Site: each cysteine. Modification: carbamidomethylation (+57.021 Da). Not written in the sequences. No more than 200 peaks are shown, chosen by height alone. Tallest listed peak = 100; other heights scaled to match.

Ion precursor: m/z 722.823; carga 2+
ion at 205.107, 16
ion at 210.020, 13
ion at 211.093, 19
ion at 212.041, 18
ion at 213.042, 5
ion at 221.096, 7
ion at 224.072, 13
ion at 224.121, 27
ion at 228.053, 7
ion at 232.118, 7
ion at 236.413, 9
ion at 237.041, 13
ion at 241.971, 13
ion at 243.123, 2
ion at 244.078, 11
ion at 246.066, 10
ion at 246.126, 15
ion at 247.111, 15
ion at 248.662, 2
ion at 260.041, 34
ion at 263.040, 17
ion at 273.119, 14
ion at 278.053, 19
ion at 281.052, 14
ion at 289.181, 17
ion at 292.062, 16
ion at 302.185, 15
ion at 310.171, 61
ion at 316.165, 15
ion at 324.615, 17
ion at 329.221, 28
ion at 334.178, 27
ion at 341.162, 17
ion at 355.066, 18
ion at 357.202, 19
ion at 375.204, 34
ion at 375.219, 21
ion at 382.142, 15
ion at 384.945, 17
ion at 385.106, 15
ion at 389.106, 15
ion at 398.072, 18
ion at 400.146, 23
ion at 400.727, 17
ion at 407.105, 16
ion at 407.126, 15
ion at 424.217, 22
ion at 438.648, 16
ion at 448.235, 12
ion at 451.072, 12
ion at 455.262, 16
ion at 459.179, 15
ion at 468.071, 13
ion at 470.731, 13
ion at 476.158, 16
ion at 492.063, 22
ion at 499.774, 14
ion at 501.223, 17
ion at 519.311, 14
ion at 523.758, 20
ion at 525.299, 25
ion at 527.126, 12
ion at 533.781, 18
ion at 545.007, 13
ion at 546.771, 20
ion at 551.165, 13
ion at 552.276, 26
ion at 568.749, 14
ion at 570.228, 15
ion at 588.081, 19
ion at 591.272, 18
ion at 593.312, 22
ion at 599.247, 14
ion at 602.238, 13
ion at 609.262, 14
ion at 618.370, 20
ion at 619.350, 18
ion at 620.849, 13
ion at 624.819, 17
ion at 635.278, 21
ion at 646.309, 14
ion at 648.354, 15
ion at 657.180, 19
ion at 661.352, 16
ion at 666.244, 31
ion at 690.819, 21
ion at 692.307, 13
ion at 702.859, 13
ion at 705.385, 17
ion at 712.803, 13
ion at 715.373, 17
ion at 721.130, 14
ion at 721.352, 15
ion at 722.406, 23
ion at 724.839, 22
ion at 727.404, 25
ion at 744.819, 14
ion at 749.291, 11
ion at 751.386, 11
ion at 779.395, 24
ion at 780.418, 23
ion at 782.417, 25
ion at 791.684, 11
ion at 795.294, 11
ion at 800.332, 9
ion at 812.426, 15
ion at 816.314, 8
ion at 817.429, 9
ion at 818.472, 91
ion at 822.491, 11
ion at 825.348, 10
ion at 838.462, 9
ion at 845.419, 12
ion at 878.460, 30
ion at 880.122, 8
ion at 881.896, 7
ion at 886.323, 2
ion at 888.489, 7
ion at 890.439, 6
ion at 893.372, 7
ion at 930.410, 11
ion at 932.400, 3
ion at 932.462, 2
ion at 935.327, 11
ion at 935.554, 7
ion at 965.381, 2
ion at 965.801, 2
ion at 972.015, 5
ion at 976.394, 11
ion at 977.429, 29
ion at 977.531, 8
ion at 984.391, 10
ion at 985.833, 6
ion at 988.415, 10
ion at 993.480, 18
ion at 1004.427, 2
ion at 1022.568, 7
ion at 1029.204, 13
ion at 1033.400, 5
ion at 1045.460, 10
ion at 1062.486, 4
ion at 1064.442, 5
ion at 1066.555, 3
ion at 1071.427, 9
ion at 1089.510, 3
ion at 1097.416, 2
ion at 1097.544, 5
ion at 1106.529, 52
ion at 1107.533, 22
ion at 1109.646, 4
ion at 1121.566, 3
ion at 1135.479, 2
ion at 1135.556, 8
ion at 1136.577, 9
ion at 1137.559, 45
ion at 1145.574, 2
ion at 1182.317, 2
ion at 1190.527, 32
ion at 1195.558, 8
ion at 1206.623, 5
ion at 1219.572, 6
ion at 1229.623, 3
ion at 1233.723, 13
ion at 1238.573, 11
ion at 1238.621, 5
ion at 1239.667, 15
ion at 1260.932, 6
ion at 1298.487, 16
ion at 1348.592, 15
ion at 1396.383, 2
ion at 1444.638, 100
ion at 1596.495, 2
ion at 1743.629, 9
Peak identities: 310.171 y2; 424.217 y3; 552.276 y4; 779.395 y6; 878.460 y7; 977.531 y8; 1137.559 y9; 666.244 b5; 893.372 b7; 1135.479 b9; 602.238 b5-CH4SO; 690.819 precursor-CH4SO^2+
Best match: CM[+15.9949]CVVNLQNYK (fairly confident, 90%)
Mods: oxidation on M2 | Elemental formula: C59H97N17O19S3 | Bond coverage: 7 of 10 | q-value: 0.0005 | Protein: Large ribosomal subunit protein mL67 (MHR1, Q06630) | Protein positions: 73-83 | Observed mass: 1443.631 Da | Stretches of unproven order: C1-M2, N6-L7, Y10-K11

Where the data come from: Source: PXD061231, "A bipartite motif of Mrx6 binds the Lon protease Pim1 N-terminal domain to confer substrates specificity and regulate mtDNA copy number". This one is from Saccharomyces cerevisiae. Experimental condition: material: mitochondria. The peptides come from proteins digested with trypsin. Which instrument? impact II. Fragments with a clear isotope pattern were recalculated as singly charged ions.